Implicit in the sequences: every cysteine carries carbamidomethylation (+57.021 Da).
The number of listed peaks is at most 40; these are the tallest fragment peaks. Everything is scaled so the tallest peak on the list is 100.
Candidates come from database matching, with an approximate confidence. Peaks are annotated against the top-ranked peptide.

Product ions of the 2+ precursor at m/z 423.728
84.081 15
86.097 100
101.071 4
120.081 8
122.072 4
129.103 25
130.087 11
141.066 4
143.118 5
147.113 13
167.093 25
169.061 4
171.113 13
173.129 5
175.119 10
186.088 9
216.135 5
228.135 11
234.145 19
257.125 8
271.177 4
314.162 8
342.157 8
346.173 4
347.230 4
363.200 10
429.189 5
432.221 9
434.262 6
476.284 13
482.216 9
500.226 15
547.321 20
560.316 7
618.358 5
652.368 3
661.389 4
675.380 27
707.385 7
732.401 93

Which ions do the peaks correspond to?
y1 +K = 147.113, y2 +S = 234.145, y3 +I = 347.230, y4 +S = 434.262, y1-H2O = 129.103, y1-NH3 = 130.087, y2-H2O = 216.135, imm K-NH3 = 84.081, imm L/I = 86.097, imm Q = 101.071

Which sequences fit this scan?
  (+42.01)-QLESISK - 90%

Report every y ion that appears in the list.
y1, y2, y3 and y4.